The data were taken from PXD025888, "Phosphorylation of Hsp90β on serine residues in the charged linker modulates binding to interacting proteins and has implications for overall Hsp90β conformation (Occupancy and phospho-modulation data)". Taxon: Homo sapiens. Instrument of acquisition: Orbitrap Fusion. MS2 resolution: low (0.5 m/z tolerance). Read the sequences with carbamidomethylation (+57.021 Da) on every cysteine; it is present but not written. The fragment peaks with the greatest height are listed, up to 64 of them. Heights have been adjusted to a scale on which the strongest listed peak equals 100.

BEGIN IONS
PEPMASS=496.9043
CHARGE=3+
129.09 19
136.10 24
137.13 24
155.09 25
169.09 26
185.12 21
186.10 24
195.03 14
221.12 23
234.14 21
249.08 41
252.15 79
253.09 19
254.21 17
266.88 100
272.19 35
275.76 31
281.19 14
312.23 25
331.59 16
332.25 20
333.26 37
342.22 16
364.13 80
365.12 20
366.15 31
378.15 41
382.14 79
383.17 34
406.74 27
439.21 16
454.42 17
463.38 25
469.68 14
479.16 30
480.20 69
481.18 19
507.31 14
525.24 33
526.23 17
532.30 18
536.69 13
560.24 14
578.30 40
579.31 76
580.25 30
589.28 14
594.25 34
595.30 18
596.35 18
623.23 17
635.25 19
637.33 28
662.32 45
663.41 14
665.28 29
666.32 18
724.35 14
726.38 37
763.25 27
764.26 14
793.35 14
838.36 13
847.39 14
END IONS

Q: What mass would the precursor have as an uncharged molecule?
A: Take the m/z, subtract 1.00728, multiply what remains by 3, and you get 1487.691 Da.

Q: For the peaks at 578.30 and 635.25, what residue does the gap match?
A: The gap equals 56.95 and corresponds to glycine (G), which has a residue mass of 57.02.

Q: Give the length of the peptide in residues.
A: Length: 13 residues.

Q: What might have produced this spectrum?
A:
#1 EHDPVGQM[Oxidation]VNNPK[Label:13C(6)15N(2)] | 99%

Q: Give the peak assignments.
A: 364.13 y(6)++ or b(3)-H2O, 382.14 b(3) or b(7)++, 252.15 y(2), 579.31 y(5), 480.20 y(4), 249.08 b(2)-H2O, 578.30 b(5), 726.38 y(6), 366.15 y(3), 580.25 y(5) iso1, 479.16 b(4), 763.25 b(7), 155.09 y(1), 137.13 y(1)-H2O, 234.14 y(2)-H2O, 635.25 b(6), 481.18 y(4) iso1, 560.24 b(5)-H2O, 764.26 b(7) iso1

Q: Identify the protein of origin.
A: Exportin-2 (CSE1L, P55060), residues 913 to 925.

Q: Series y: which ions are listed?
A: y1, y2, y3, y4, y5 and y6.